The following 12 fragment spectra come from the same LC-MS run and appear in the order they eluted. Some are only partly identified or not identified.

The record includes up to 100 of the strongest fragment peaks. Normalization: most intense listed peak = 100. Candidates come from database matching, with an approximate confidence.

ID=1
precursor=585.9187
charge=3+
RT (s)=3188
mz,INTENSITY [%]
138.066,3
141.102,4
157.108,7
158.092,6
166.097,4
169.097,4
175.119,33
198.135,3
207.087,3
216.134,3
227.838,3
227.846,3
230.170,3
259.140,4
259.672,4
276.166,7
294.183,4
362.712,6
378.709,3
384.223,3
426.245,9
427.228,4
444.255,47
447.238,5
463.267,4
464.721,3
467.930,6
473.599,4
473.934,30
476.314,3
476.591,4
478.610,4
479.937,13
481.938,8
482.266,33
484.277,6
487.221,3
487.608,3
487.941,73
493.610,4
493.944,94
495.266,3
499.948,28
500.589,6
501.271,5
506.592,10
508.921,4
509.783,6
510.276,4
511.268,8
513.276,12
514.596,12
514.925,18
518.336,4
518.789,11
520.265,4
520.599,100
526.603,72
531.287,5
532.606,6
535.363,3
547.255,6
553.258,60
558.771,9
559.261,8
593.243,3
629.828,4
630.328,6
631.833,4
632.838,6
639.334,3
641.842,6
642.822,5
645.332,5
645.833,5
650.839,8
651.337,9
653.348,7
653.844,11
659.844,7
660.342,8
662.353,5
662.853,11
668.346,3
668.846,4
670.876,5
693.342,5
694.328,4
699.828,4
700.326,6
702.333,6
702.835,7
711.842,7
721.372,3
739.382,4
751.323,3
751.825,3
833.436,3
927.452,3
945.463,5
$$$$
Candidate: (+304.21)-GRS(+79.97)HS(+79.97)RS(+79.97)PATR (confidence 99%)
Theoretical neutral mass: 1754.7341 Da; Precursor error: +0.1 ppm; From protein: Serine/arginine repetitive matrix protein 2 (SRRM2, Q9UQ35); Protein positions: 560-570
Matched peaks: 175.119: y1 +R, 276.166: y2 +T, 444.255: y4 +PA, 518.336: b2 +(+304.21)-GR, 259.672: b2^2, 157.108: y1-H2O, 158.092: y1-NH3, 259.140: y2-NH3, 426.245: y4-H2O, 427.228: y4-NH3, 513.276: y5-H3PO4, 593.243: y5-H2O, 487.221: y8-H3PO4^2, 294.183: b3-H3PO4^2, 362.712: b4-H3PO4^2, 553.258: parent-H3PO4^3

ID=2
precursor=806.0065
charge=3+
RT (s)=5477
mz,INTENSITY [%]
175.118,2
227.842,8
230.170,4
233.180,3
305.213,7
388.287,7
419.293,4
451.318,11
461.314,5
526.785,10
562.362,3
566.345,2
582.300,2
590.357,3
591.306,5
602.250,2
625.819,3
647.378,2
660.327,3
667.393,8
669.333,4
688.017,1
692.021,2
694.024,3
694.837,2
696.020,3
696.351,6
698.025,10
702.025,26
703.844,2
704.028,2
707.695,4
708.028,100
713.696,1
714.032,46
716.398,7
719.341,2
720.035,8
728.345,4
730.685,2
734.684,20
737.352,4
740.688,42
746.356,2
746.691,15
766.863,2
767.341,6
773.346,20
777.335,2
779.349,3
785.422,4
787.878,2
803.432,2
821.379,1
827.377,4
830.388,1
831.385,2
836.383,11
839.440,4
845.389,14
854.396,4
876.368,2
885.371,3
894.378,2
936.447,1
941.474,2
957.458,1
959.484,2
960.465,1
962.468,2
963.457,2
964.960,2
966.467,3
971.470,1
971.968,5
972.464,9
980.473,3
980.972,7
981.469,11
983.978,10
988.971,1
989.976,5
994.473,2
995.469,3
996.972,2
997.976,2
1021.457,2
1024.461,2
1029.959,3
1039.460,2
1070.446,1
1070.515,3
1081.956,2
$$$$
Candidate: (+304.21)-REGS(+79.97)SS(+79.97)S(+79.97)EGRGDTDK(+304.21) (confidence 35%); alternatively (+304.21)-REGS(+79.97)S(+79.97)SS(+79.97)EGRGDTDK(+304.21) (confidence 35%); alternatively (+304.21)-REGSS(+79.97)S(+79.97)S(+79.97)EGRGDTDK(+304.21) (confidence 15%); alternatively (+304.21)-REGS(+79.97)S(+79.97)S(+79.97)SEGRGDTDK(+304.21) (confidence 5%)
Positional isomers that this scan does not fully resolve.
From protein: Splicing factor, arginine/serine-rich 19 (SCAF1, Q9H7N4); Protein positions: 1192-1206
Matched peaks (top candidate): 451.318: y1 +K(+304.21), 566.345: y2 +D, 667.393: y3 +T, 839.440: y5 +GD, 526.785: y7^2 +GR, 591.306: y8^2 +E, 461.314: b1 +(+304.21)-R, 590.357: b2 +E, 647.378: b3 +G, 582.300: y8-H2O^2, 625.819: y9-H3PO4^2, 716.398: b4-H3PO4, 803.432: b5-H3PO4, 562.362: a2, 773.346: parent-H3PO4^3, 305.213: cleaved tag

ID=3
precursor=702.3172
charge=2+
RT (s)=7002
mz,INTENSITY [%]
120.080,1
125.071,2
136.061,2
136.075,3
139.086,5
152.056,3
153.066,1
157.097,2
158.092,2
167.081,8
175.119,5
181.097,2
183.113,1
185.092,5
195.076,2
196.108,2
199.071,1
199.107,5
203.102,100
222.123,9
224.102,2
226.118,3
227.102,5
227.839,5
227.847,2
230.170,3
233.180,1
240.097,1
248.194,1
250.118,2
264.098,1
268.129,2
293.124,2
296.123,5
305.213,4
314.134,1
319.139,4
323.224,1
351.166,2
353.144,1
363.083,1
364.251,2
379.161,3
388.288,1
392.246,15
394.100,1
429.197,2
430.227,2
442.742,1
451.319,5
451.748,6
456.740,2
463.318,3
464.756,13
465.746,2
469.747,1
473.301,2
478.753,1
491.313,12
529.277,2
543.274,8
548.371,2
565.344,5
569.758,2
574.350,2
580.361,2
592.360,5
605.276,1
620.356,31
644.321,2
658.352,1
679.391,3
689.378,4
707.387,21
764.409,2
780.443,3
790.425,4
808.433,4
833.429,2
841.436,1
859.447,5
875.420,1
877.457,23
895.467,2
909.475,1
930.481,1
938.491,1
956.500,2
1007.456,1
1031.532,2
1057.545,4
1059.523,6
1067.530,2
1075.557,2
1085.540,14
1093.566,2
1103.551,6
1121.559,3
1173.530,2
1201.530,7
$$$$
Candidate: (+304.21)-SVESTS(+79.97)PEPS (confidence 99%)
Theoretical neutral mass: 1402.6190 Da; Precursor error: +0.6 ppm; From protein: Protein SON (SON, P18583); Protein positions: 278-287
Matched peaks: 203.102: y2 +PS, 429.197: y4 +PE, 392.246: b1 +(+304.21)-S, 491.313: b2 +V, 620.356: b3 +E, 707.387: b4 +S, 808.433: b5 +T, 1201.530: b8 +S(+79.97)PE, 185.092: y2-H2O, 314.134: y3-H2O, 473.301: b2-H2O, 689.378: b4-H2O, 790.425: b5-H2O, 877.457: b6-H3PO4, 1103.551: b8-H3PO4, 364.251: a1, 463.318: a2, 592.360: a3, 679.391: a4, 780.443: a5, 1173.530: a8, 199.107: internal PE-CO, 227.102: internal PE, 394.100: internal S(+79.97)PE, 305.213: cleaved tag

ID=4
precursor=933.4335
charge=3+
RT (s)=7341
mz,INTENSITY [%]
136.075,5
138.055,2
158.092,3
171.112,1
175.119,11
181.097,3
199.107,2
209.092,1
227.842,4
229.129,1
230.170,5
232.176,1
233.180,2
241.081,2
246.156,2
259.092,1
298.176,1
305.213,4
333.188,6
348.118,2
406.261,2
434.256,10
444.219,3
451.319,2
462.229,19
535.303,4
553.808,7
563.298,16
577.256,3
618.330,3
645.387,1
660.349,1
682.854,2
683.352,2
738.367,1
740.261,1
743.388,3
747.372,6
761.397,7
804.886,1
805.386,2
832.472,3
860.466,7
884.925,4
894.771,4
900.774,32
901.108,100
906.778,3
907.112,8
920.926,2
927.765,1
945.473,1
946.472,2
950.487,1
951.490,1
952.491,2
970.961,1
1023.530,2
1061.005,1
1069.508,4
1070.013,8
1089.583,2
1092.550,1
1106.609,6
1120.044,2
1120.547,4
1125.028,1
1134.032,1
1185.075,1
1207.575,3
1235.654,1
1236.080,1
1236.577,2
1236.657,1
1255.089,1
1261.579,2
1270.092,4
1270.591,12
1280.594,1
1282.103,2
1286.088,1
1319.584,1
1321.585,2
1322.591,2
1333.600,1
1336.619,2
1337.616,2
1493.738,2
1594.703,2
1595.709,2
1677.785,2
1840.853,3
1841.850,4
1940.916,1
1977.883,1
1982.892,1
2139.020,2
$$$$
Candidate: (+304.21)-EEPTVYS(+79.97)DEEEPK(+304.21)DESAR (confidence 99%)
Theoretical neutral mass: 2797.2828 Da; Precursor error: -1.5 ppm; From protein: Membrane-associated progesterone receptor component 1 (PGRMC1, O00264); Protein positions: 175-192
Matched peaks: 175.119: y1 +R, 246.156: y2 +A, 333.188: y3 +S, 462.229: y4 +E, 577.256: y5 +D, 1106.609: y7 +PK(+304.21), 553.808: y7^2, 1235.654: y8 +E, 618.330: y8^2, 682.854: y9^2 +E, 1493.738: y10 +E, 747.372: y10^2, 804.886: y11^2 +D, 434.256: b1 +(+304.21)-E, 563.298: b2 +E, 660.349: b3 +P, 761.397: b4 +T, 860.466: b5 +V, 1023.530: b6 +Y, 158.092: y1-NH3, 229.129: y2-NH3, 444.219: y4-H2O, 1089.583: y7-NH3, 738.367: y10-H2O^2, 1677.785: y12-H3PO4, 1840.853: y13-H3PO4, 920.926: y13-H3PO4^2, 1069.508: y16-H3PO4^2, 1134.032: y17-H3PO4^2, 743.388: b4-H2O, 1092.550: b7-H3PO4, 1207.575: b8-H3PO4, 1336.619: b9-H3PO4, 1594.703: b11-H3PO4, 1120.044: b14-H3PO4^2, 406.261: a1, 535.303: a2, 832.472: a5, 900.774: parent-H3PO4^3, 927.765: parent-NH3^3, 171.112: internal PT-CO, 181.097: internal PT-H2O, 199.107: internal PT, 241.081: internal EE-H2O, 259.092: internal EE, 298.176: internal PTV, 645.387: internal PK(+304.21)D, 136.075: Imm-Y, 305.213: cleaved tag, 683.352: y9^2 13C, 805.386: y11^2 13C, 901.108: parent-H3PO4^3 13C, 1070.013: y16-H3PO4^2 13C, 1120.547: b14-H3PO4^2 13C, 1236.657: y8 13C, 1337.616: b9-H3PO4 13C, 1595.709: b11-H3PO4 13C, 1841.850: y13-H3PO4 13C

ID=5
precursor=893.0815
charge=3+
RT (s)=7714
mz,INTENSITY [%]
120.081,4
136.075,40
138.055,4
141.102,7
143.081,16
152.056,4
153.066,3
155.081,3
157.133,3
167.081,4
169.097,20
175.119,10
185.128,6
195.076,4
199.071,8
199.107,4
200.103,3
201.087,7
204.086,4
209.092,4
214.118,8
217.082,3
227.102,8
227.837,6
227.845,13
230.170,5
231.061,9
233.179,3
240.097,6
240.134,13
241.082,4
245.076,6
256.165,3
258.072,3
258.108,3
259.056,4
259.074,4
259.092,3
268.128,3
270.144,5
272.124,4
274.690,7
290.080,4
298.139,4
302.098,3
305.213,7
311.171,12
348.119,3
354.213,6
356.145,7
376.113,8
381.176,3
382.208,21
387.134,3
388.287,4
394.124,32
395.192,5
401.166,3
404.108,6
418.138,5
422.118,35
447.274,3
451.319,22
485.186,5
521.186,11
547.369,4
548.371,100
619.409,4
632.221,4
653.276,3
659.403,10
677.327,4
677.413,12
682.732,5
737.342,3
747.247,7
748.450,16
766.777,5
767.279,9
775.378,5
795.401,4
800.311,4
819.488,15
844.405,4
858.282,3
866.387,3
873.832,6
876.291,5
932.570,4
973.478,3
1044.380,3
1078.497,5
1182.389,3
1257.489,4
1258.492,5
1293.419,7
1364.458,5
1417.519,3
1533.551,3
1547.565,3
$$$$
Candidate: AAAPAPEEEM(+15.99)DEC(+57.02)EQALAAEPK(+304.21) (confidence 99%)
Theoretical neutral mass: 2676.2220 Da; Precursor error: +0.3 ppm; From protein: Elongation factor 1-gamma (EEF1G, P26641); Protein positions: 254-275
Matched peaks: 451.319: y1 +K(+304.21), 548.371: y2 +P, 274.690: y2^2, 677.413: y3 +E, 748.450: y4 +A, 819.488: y5 +A, 932.570: y6 +L, 143.081: b2 +AA, 214.118: b3 +A, 311.171: b4 +P, 382.208: b5 +A, 737.342: b8 +PEE, 866.387: b9 +E, 1257.489: b12 +M(+15.99)DE, 1417.519: b13 +C(+57.02), 659.403: y3-H2O, 354.213: a5, 240.134: internal AAP, 256.165: internal ALA, 272.124: internal AAE, 298.139: internal APE, 356.145: internal PEE, 395.192: internal PAPE, 418.138: internal C(+57.02)EQ, 485.186: internal PEEE, 632.221: internal PEEEM(+15.99), 653.276: internal PAPEEE, 747.247: internal PEEEM(+15.99)D, 305.213: cleaved tag, 1258.492: b12 13C

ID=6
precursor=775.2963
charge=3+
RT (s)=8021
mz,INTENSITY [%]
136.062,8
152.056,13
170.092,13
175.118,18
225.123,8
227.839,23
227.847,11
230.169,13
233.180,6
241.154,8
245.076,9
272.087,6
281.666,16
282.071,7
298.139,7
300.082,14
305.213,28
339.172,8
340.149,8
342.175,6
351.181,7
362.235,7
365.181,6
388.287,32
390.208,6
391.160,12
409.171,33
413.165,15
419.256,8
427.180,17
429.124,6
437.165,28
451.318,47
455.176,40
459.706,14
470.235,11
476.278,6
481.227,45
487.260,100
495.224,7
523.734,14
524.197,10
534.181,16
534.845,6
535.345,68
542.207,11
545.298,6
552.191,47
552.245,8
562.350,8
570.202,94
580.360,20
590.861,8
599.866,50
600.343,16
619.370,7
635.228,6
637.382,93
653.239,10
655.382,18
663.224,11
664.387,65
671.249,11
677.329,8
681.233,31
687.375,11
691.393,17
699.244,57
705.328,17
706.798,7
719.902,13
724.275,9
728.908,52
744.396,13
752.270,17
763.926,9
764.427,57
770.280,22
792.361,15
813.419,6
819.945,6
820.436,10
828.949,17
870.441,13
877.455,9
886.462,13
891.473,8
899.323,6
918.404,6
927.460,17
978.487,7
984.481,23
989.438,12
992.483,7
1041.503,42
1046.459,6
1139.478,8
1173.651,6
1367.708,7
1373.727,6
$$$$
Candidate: (+304.21)-GGGS(+79.97)C(+57.02)SGS(+79.97)AGGGGS(+79.97)GSLPSQR (confidence 65%); alternatively (+304.21)-GGGSC(+57.02)S(+79.97)GS(+79.97)AGGGGS(+79.97)GSLPSQR (confidence 25%); alternatively (+304.21)-GGGS(+79.97)C(+57.02)S(+79.97)GSAGGGGS(+79.97)GSLPSQR (confidence 5%)
Positional isomers that this scan does not fully resolve.
From protein: Protein CASC3 (CASC3, O15234); Protein positions: 32-52
Matched peaks (top candidate): 175.118: y1 +R, 390.208: y3 +SQ, 487.260: y4 +P, 600.343: y5 +L, 687.375: y6 +S, 744.396: y7 +G, 1139.478: y12, 362.235: b1 +(+304.21)-G, 419.256: b2 +G, 476.278: b3 +G, 470.235: y4-NH3, 813.419: y8-H3PO4, 870.441: y9-H3PO4, 927.460: y10-H3PO4, 984.481: y11-H3PO4, 1041.503: y12-H3PO4, 545.298: b4-H3PO4, 705.328: b5-H3PO4, 792.361: b6-H3PO4, 305.213: cleaved tag

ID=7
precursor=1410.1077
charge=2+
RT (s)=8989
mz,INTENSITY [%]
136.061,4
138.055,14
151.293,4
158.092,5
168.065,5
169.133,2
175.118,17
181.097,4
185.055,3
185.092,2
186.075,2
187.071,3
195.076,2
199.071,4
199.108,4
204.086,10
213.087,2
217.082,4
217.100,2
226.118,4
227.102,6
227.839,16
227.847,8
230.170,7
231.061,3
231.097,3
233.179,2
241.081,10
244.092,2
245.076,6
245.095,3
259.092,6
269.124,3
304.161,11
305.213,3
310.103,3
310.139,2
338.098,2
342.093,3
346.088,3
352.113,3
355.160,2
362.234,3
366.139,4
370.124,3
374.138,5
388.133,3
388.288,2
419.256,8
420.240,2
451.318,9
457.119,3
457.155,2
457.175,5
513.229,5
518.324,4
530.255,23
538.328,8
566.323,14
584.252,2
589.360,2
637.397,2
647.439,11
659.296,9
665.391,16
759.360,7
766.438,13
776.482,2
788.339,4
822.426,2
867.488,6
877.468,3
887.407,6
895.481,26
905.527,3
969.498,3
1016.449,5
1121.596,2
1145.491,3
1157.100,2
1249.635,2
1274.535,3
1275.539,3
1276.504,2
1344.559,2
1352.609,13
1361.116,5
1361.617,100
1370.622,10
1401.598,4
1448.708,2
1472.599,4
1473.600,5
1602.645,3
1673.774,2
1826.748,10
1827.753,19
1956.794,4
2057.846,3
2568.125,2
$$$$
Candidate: (+304.21)-GGFVTEPQEES(+79.97)EEEVEEPEER (confidence 99%)
Theoretical neutral mass: 2818.2031 Da; Precursor error: -0.8 ppm; From protein: Ras GTPase-activating protein-binding protein 1 (G3BP1, Q13283); Protein positions: 139-159
Matched peaks: 175.118: y1 +R, 304.161: y2 +E, 530.255: y4 +PE, 659.296: y5 +E, 788.339: y6 +E, 887.407: y7 +V, 1016.449: y8 +E, 1145.491: y9 +E, 1274.535: y10 +E, 362.234: b1 +(+304.21)-G, 419.256: b2 +G, 566.323: b3 +F, 665.391: b4 +V, 766.438: b5 +T, 895.481: b6 +E, 1249.635: b9 +PQE, 158.092: y1-NH3, 513.229: y4-NH3, 1472.599: y12-H3PO4, 1826.748: y15-H3PO4, 877.468: b6-H2O, 538.328: a3, 637.397: a4, 867.488: a6, 1361.116: parent-H3PO4^2, 1401.598: parent-NH3^2, 355.160: internal EPQ, 370.124: internal EEE-H2O, 388.133: internal EEE, 305.213: cleaved tag, 1275.539: y10 13C, 1473.600: y12-H3PO4 13C, 1827.753: y15-H3PO4 13C

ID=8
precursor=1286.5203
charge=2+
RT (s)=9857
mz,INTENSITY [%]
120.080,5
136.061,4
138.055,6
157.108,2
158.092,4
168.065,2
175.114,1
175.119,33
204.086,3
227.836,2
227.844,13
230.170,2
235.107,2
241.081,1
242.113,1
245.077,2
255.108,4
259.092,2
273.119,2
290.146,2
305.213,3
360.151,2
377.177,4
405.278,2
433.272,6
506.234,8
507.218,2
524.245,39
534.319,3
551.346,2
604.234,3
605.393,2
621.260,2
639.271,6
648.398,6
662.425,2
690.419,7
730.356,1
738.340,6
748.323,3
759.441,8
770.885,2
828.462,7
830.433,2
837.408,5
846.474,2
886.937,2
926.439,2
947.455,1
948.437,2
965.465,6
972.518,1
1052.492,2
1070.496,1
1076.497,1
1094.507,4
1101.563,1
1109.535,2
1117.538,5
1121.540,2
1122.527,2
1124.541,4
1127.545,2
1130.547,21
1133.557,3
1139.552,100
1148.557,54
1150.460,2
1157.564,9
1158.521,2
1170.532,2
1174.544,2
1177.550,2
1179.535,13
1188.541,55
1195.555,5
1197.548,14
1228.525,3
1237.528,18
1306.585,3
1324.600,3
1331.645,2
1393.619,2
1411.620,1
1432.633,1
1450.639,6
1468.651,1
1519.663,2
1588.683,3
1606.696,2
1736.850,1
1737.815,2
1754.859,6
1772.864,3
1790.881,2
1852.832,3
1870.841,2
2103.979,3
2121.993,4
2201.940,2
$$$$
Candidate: (+304.21)-QTRS(+79.97)S(+79.97)GS(+79.97)ETEQVVDFSDR (confidence 95%)
Theoretical neutral mass: 2571.0253 Da; Precursor error: +0.3 ppm; From protein: Histone acetyltransferase KAT7 (KAT7, O95251); Protein positions: 96-113
Matched peaks: 175.119: y1 +R, 290.146: y2 +D, 377.177: y3 +S, 524.245: y4 +F, 639.271: y5 +D, 738.340: y6 +V, 837.408: y7 +V, 965.465: y8 +Q, 1094.507: y9 +E, 1195.555: y10 +T, 1324.600: y11 +E, 433.272: b1 +(+304.21)-Q, 534.319: b2 +T, 690.419: b3 +R, 157.108: y1-H2O, 158.092: y1-NH3, 273.119: y2-NH3, 360.151: y3-NH3, 506.234: y4-H2O, 507.218: y4-NH3, 621.260: y5-H2O, 947.455: y8-H2O, 948.437: y8-NH3, 1076.497: y9-H2O, 1177.550: y10-H2O, 1306.585: y11-H2O, 1393.619: y12-H3PO4, 1450.639: y13-H3PO4, 759.441: b4-H3PO4, 926.439: b5-H3PO4, 1150.460: b7-H3PO4, 405.278: a1, 662.425: a3, 1237.528: parent-H3PO4^2, 120.080: Imm-F, 305.213: cleaved tag

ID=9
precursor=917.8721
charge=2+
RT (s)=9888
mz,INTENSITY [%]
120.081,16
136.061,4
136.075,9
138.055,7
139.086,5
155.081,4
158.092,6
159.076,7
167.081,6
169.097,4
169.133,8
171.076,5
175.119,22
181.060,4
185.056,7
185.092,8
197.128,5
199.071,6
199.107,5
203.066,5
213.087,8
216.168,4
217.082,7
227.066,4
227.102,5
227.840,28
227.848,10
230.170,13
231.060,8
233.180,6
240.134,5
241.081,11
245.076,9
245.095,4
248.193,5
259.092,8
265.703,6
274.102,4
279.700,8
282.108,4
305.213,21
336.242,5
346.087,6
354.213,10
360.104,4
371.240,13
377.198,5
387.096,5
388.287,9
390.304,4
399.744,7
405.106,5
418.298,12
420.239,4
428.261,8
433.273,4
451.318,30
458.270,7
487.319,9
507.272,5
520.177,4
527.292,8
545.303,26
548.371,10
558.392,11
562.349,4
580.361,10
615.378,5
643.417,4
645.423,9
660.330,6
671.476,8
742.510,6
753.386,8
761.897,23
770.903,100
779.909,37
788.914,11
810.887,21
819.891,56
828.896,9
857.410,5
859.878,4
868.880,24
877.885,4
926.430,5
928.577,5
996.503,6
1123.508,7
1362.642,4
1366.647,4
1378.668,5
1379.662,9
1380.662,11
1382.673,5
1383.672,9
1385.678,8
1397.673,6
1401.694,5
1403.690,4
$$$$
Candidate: (+304.21)-LS(+79.97)QS(+79.97)S(+79.97)QDSSPVR (confidence 98%)
Theoretical neutral mass: 1833.7273 Da; Precursor error: +1.3 ppm; From protein: Histone acetyltransferase KAT7 (KAT7, O95251); Protein positions: 49-60
Matched peaks: 175.119: y1 +R, 371.240: y3 +PV, 458.270: y4 +S, 545.303: y5 +S, 660.330: y6 +D, 418.298: b1 +(+304.21)-L, 158.092: y1-NH3, 354.213: y3-NH3, 527.292: y5-H2O, 857.410: y8-H3PO4, 487.319: b2-H3PO4, 615.378: b3-H3PO4, 390.304: a1, 868.880: parent-H3PO4^2, 305.213: cleaved tag

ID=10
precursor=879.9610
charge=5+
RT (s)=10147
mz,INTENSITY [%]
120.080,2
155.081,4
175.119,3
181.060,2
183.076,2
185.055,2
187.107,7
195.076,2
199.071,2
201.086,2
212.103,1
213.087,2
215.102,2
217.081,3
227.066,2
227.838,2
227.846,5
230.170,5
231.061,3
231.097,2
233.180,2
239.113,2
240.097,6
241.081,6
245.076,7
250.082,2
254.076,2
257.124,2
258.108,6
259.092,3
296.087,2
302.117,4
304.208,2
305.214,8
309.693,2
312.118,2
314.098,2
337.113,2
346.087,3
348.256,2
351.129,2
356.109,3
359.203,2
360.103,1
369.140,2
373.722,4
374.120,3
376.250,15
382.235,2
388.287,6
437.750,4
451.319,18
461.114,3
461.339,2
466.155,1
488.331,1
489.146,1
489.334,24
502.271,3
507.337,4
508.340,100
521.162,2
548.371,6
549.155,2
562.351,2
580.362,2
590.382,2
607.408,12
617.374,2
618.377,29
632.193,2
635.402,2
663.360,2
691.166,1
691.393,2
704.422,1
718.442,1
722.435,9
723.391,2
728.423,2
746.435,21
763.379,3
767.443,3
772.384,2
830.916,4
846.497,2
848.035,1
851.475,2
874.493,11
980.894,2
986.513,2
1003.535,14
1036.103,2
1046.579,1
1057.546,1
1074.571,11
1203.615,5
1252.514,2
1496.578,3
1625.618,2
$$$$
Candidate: (+304.21)-ALEQQEAES(+79.97)DS(+79.97)S(+79.97)DTEEK(+304.21)DDDDDDEEDVGK(+304.21) (confidence 30%); alternatively (+304.21)-ALEQQEAES(+79.97)DS(+79.97)SDT(+79.97)EEK(+304.21)DDDDDDEEDVGK(+304.21) (confidence 20%); alternatively (+304.21)-ALEQQEAES(+79.97)DSS(+79.97)DT(+79.97)EEK(+304.21)DDDDDDEEDVGK(+304.21) (confidence 15%); alternatively (+304.21)-ALEQQEAESDS(+79.97)S(+79.97)DT(+79.97)EEK(+304.21)DDDDDDEEDVGK(+304.21) (confidence 15%)
Positional isomers that this scan does not fully resolve.
From protein: Protein MAK16 homolog (MAK16, Q9BXY0); Protein positions: 189-217
Matched peaks (top candidate): 451.319: y1 +K(+304.21), 508.340: y2 +G, 607.408: y3 +V, 304.208: y3^2, 722.435: y4 +D, 851.475: y5 +E, 376.250: b1 +(+304.21)-A, 489.334: b2 +L, 618.377: b3 +E, 746.435: b4 +Q, 874.493: b5 +Q, 1003.535: b6 +E, 1074.571: b7 +A, 1203.615: b8 +E, 704.422: y4-H2O, 728.423: b4-H2O, 986.513: b6-NH3, 1057.546: b7-NH3, 348.256: a1, 461.339: a2, 590.382: a3, 718.442: a4, 846.497: a5, 1046.579: a7, 183.076: internal EA-H2O, 187.107: internal DV-CO, 199.071: internal DT-H2O, 201.086: internal EA, 213.087: internal TE-H2O, 215.102: internal DV, 217.081: internal DT, 227.066: internal DE-H2O, 231.061: internal DD, 231.097: internal TE, 240.097: internal EQ-H2O, 241.081: internal EE-H2O, 245.076: internal DE, 257.124: internal QQ, 258.108: internal EQ, 259.092: internal EE, 346.087: internal DDD, 356.109: internal DEE-H2O, 360.103: internal DDE, 374.120: internal DEE, 461.114: internal DDDD, 489.146: internal DDEE, 562.351: internal EK(+304.21), 663.360: internal K(+304.21)DD, 691.393: internal EEK(+304.21), 305.214: cleaved tag

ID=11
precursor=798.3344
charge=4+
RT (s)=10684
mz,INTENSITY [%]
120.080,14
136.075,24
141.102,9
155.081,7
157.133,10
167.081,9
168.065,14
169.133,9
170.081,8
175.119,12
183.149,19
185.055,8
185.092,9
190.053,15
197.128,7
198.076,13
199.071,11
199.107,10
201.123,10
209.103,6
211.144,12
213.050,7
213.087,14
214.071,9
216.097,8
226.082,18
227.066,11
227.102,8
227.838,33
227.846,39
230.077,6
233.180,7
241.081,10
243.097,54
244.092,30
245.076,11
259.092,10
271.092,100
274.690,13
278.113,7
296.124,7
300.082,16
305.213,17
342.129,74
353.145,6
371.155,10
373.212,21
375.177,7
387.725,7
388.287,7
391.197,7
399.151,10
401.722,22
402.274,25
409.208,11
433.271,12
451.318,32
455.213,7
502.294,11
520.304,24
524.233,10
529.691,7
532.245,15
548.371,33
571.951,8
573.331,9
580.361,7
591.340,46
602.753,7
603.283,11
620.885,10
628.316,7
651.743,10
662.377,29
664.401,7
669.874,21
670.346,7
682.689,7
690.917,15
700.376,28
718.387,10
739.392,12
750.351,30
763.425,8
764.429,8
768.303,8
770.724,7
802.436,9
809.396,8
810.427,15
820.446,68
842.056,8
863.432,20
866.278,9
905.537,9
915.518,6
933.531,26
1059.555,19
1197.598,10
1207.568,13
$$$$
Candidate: (+304.21)-GASAATGIPLES(+79.97)DEDSNDNDNDIENEN (confidence 45%); alternatively (+304.21)-GASAATGIPLESDEDS(+79.97)NDNDNDIENEN (confidence 40%)
Positional isomers that this scan does not fully resolve.
From protein: Ubiquitin carboxyl-terminal hydrolase 15 (USP15, Q9Y4E8); Protein positions: 950-976
Matched peaks (top candidate): 433.271: b2 +(+304.21)-GA, 520.304: b3 +S, 591.340: b4 +A, 662.377: b5 +A, 763.425: b6 +T, 820.446: b7 +G, 933.531: b8 +I, 244.092: y2-H2O, 245.076: y2-NH3, 502.294: b3-H2O, 573.331: b4-H2O, 802.436: b7-H2O, 915.518: b8-H2O, 905.537: a8, 305.213: cleaved tag

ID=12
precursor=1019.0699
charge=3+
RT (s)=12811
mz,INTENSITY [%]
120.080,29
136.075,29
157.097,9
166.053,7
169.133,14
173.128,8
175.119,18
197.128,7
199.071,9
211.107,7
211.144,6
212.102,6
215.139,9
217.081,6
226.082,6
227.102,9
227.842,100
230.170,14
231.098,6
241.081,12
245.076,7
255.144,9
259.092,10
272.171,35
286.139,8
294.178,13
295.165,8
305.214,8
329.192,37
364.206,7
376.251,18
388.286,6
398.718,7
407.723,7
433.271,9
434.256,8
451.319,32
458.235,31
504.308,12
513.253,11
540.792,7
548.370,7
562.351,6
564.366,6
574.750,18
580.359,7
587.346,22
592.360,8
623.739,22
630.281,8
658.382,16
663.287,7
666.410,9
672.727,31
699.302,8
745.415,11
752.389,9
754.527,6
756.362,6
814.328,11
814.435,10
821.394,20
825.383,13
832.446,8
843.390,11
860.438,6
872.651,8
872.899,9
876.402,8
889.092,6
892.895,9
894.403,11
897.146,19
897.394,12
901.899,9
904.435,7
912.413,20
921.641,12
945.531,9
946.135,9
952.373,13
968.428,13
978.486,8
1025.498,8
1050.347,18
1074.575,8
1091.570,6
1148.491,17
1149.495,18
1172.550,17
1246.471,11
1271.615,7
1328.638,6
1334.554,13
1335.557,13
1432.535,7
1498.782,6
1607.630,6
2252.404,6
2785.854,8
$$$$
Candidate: (+304.21)-AQT(+79.97)ASSIEVGVGEPVS(+79.97)S(+79.97)DS(+79.97)GDEGPR (confidence 99%)
Theoretical neutral mass: 3054.1871 Da; Precursor error: +0.2 ppm; From protein: Serine/threonine-protein kinase WNK2 (WNK2, Q9Y3S1); Protein positions: 1828-1852
Matched peaks: 175.119: y1 +R, 272.171: y2 +P, 329.192: y3 +G, 458.235: y4 +E, 630.281: y6 +GD, 376.251: b1 +(+304.21)-A, 504.308: b2 +Q, 756.362: b4 +T(+79.97)A, 843.390: b5 +S, 1172.550: b8 +SIE, 1271.615: b9 +V, 1328.638: b10 +G, 255.144: y2-NH3, 699.302: y7-H3PO4, 814.328: y8-H3PO4, 672.727: y12-H3PO4^2, 587.346: b3-H3PO4, 658.382: b4-H3PO4, 745.415: b5-H3PO4, 825.383: b5-H2O, 832.446: b6-H3PO4, 912.413: b6-H2O, 945.531: b7-H3PO4, 1025.498: b7-H2O, 1074.575: b8-H3PO4, 286.139: internal EVG, 305.214: cleaved tag

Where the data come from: Taxonomy: Homo sapiens. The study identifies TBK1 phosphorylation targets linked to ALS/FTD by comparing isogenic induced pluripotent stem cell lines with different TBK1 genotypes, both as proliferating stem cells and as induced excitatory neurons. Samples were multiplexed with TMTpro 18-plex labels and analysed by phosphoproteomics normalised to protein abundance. Sample conditions: method: TMTpro 18-plex, Orbitrap HCD MS2. Protease used: trypsin. The experiment used HCD for fragmentation.